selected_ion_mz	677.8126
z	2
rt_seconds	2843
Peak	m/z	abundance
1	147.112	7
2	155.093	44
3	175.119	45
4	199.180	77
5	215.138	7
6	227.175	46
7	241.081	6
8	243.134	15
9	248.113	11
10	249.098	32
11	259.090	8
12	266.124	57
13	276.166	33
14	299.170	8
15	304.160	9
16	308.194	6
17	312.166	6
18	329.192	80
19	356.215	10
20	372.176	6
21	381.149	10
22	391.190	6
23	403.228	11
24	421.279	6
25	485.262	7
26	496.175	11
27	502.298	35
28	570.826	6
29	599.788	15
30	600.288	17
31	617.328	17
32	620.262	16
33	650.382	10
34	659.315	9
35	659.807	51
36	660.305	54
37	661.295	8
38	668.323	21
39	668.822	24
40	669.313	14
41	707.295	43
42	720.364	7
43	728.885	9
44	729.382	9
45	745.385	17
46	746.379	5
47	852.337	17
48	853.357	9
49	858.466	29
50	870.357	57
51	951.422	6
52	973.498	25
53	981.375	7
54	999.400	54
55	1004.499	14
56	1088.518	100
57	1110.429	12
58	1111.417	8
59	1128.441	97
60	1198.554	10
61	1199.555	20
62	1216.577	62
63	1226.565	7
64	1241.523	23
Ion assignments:
| m/z | ion |
|---|---|
| 175.119 | y1 +R |
| 276.166 | y2 +T |
| 391.190 | y3 +D |
| 620.262 | y5 +ND |
| 707.295 | y6 +S |
| 870.357 | y7 +Y |
| 999.400 | y8 +E |
| 1128.441 | y9 +E |
| 1241.523 | y10 +L |
| 227.175 | b2 +IL |
| 356.215 | b3 +E |
| 485.262 | b4 +E |
| 1110.429 | y9-H2O |
| 1111.417 | y9-NH3 |
| 199.180 | a2 |
| 372.176 | int LEE |
Peptide candidates:
1. ILEEYSNDDTR, probability 0.90
Formula: C56H87N15O24 | Precursor mass error: +4.3 ppm | Intensity explained: 36% | Backbone bonds with an ion: 9 of 10 | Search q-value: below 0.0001 | Stretches of unproven order: N7-D8
Apparently also in the isolation window: HQDDLQDVVER, 2+, precursor 677.32. Ions: b2 266.124, y2 304.160, b3 381.149, y3 403.228, b4 496.175, y4 502.298, y5 617.328, y6 745.385, y7 858.466, y8 973.498, y9 1088.518, y10 1216.577

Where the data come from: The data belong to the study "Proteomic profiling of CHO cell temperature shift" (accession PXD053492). Sample origin: Cricetulus griseus. Recorded for this sample: strain: CHO-K1 (monoclonal antibody producing); material: cells; medium: SFM-II; treatment: 37 °C (no shift). For digestion, trypsin was used. Instrument used: Orbitrap Eclipse. Fragmentation used: HCD.